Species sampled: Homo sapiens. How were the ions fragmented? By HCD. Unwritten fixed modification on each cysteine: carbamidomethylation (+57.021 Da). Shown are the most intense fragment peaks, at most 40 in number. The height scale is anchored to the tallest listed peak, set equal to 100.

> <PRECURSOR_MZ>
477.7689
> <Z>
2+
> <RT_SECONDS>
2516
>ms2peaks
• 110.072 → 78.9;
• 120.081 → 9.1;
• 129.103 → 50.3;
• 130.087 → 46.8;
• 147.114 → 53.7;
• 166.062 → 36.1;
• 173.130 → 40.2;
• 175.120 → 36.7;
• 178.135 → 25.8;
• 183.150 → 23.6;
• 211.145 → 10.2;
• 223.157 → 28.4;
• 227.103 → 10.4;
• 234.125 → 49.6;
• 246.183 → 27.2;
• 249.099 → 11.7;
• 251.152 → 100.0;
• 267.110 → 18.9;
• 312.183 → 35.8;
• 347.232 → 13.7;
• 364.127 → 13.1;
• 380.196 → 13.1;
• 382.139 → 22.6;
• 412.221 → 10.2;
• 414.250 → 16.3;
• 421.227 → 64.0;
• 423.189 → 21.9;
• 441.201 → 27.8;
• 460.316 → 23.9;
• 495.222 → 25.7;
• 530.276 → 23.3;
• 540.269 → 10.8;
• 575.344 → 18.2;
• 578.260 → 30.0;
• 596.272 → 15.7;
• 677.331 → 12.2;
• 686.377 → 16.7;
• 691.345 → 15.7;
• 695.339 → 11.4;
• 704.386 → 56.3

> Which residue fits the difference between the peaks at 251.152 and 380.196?
The peaks are 129.044 apart, matching glutamate (E) with residue mass 129.043.

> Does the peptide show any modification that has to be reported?
No modification to report.

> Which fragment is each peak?
y1 (147.114); y2 (246.183); y3 (347.232); y4 (460.316); y5 (575.344); y6 (704.386); y7++ (421.227); b2 (251.152); b3 (380.196); b4 (495.222); y1-H2O (129.103); y1-NH3 (130.087); y6-H2O (686.377); y7-H2O++ (412.221); b6-H2O (691.345); a2 (223.157); internal HE-H2O (249.099); internal HE (267.110); internal HED-H2O (364.127); internal HED (382.139); imm(H) (110.072)

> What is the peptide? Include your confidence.
LHEDLTVK, 99%

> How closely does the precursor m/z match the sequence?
+5.3 ppm, based on a calculated m/z of 477.7664.

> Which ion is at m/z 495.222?
The peak at m/z 495.222 is b4: the first 4 residues (LHED), charge 1+.